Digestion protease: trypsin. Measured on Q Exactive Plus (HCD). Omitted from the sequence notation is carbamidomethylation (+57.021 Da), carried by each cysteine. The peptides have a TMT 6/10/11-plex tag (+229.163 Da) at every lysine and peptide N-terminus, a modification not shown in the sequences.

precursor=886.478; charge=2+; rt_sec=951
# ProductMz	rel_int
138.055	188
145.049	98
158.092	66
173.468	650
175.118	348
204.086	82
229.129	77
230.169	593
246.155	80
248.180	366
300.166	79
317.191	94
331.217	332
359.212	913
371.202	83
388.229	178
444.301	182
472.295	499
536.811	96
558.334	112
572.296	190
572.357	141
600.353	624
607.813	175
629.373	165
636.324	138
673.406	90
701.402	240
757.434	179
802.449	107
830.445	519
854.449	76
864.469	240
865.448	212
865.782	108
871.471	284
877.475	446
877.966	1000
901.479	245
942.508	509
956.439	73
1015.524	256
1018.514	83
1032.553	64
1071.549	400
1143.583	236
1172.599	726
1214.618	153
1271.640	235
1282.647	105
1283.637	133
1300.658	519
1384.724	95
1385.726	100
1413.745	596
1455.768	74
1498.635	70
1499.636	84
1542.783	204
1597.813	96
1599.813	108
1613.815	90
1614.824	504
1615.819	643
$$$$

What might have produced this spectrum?
ELQTEANQAGIAAAR
How sure: 99%

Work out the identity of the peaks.
precursor-NH3²⁺	877.966
b1	359.212
y12	1172.599
b3	600.353
y14	1413.745
intact tag	230.169
y13	1300.658
b5	830.445
y10	942.508
b2	472.295
precursor-H2O²⁺	877.475
y11	1071.549
y1	175.118
a1	331.217
y9	871.471
b7	1015.524
b6	901.479
b4	701.402
b8	1143.583
b10	1271.640
a2	444.301
y8	757.434
y4	388.229
y7	629.373
b9	1214.618
a3	572.357
y13-NH3	1283.637
y6	558.334
a5	802.449
y13-H2O	1282.647
b11 M+1	1385.726
b11	1384.724
y3	317.191
a4	673.406
y4-NH3	371.202
y2	246.155
y3-NH3	300.166
y2-NH3	229.129
y9-NH3	854.449
b12	1455.768
y1-NH3	158.092

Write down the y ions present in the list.
y1, y2, y3, y4, y6, y7, y8, y9, y10, y11, y12, y13 and y14.

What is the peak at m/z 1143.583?
That's b8 at m/z 1143.583, in other words the first 8 residues (ELQTEANQ), charge 1+.

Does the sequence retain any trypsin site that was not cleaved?
None were missed.